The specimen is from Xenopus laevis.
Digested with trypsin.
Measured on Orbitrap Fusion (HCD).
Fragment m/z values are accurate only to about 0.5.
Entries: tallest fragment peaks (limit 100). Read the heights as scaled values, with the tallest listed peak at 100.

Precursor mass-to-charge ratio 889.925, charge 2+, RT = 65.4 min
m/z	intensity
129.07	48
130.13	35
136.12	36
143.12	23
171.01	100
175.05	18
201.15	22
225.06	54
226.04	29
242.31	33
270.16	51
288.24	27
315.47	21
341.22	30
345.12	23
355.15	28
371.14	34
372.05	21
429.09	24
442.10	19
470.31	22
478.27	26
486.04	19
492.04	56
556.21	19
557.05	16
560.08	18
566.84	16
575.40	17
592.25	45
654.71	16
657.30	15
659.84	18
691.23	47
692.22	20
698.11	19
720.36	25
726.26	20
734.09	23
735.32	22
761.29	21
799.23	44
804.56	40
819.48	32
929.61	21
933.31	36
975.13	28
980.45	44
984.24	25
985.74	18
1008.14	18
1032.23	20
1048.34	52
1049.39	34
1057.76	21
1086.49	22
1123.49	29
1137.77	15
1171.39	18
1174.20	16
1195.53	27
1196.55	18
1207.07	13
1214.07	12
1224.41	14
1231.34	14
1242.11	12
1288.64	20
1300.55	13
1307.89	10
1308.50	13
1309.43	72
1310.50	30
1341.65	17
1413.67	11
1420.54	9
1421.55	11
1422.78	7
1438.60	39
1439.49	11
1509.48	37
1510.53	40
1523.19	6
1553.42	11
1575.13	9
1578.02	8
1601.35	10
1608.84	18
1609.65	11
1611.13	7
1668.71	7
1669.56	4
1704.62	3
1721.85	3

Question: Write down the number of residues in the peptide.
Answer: The peptide has 16 residues.

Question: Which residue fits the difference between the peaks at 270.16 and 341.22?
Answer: The observed gap, 71.06, agrees with the residue mass of alanine (A), 71.04.

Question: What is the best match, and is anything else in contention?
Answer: VAVAENFDELVNDESK, very high

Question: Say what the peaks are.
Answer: y4 = 478.27 | y5 +N = 592.25 | y6 +V = 691.23 | y8 +EL = 933.31 | y9 +D = 1048.34 | y10 +F = 1195.53 | y11 +N = 1309.43 | y12 +E = 1438.60 | y13 +A = 1509.48 | y14 +V = 1608.84 | b2 +VA = 171.01 | b3 +V = 270.16 | b4 +A = 341.22 | b5 +E = 470.31 | y1-H2O = 129.07 | y3-H2O = 345.12 | y12-H2O = 1420.54 | y12-NH3 = 1421.55 | a2 = 143.12 | a3 = 242.31 | a5 = 442.10 | a6 = 556.21 | y7 or y14++ = 804.56 | y6 iso1 = 692.22 | y9 iso1 = 1049.39 | y10 iso1 = 1196.55 | y11 iso1 = 1310.50 | y12 iso1 = 1439.49 | y13 iso1 = 1510.53 | y14 iso1 = 1609.65

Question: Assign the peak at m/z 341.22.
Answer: m/z 341.22 represents b4, namely the first 4 residues (VAVA), charge 1+.

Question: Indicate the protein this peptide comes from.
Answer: Protein disulfide-isomerase (pdia3.S, Q7ZWU3), residues 377 to 392.

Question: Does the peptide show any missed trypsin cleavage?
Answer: Missed sites: 0.